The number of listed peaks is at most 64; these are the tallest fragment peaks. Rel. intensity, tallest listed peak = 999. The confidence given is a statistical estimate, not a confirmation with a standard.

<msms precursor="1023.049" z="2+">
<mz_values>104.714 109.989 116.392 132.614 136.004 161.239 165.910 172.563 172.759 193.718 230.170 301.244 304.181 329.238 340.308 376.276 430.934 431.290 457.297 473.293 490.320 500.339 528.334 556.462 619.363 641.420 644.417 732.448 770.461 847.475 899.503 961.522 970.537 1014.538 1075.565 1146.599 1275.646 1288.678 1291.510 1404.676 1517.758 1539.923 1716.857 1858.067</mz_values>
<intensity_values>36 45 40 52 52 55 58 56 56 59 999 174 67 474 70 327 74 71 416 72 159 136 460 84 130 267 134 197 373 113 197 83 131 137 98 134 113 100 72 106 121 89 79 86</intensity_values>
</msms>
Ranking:
1) (+229.16)-VQALEEANNDLENK(+229.16) (99%)
Modifications: a TMT 6/10/11-plex tag on the N-terminus and a TMT 6/10/11-plex tag on K14
Formula: C81[13C]8H147N21[15N]2O31
Theoretical neutral mass: 2044.0842 Da
Explained intensity: 80%
Bonds covered: 13 of 13
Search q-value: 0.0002
Residues whose order the peaks leave open: none
Peak labels: 230.17 cleaved tag, 301.24 a1, 329.24 b1, 376.28 y1, 457.30 b2, 473.29 y2-NH3, 490.32 y2, 500.34 a3, 528.33 b3, 619.36 y3, 641.42 b4, 732.45 y4, 770.46 b5, 847.48 y5, 899.50 b6, 961.52 y6, 970.54 b7, 1014.54 precursor-NH3++, 1075.57 y7, 1146.60 y8, 1275.65 y9, 1404.68 y10, 1517.76 y11, 1716.86 y13

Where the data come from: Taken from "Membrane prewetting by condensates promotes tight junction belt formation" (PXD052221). organism=Canis lupus familiaris. Sample details: strain: MDCK-II. The protein sample was treated with trypsin for digestion. Spectrometer: Orbitrap Fusion Lumos.